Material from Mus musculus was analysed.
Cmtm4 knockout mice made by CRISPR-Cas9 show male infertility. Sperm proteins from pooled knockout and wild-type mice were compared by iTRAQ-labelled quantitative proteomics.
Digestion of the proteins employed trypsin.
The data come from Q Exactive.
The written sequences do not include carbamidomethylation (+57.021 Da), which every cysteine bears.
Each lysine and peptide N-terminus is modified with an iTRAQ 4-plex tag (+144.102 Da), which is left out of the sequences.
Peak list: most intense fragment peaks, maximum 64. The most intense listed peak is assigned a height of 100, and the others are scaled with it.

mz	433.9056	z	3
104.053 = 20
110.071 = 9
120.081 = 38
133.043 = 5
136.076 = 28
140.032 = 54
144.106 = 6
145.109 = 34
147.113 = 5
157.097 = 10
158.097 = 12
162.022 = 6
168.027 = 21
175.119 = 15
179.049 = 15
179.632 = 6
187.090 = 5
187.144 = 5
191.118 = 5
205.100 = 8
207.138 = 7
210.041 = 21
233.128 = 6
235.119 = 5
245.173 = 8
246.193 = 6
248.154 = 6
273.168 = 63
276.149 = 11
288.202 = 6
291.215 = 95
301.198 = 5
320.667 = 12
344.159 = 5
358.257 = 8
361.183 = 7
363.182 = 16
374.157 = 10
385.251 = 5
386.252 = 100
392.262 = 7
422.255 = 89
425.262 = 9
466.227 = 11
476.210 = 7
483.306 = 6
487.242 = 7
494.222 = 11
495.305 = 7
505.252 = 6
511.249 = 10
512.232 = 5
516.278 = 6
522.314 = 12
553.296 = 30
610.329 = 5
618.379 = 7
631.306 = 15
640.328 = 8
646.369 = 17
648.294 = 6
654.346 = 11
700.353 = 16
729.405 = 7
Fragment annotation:
104.053 Imm-M
136.076 Imm-Y
145.109 tag ion
245.173 a1
273.168 b1
291.215 y1
358.257 a2
386.252 b2
422.255 y2
483.306 b3
553.296 y3
646.369 b4
654.346 y4
729.405 b5-18
Candidate: QIPYTMMK (0.99)
Calculated monoisotopic mass: 1298.6970 Da | Precursor mass error: -1.6 ppm | Matched intensity: 50% | Backbone bonds with an ion: 7 of 7 | Taxon: Mus musculus | Neutral mass: 1298.695 Da | Residues the ladder does not order: none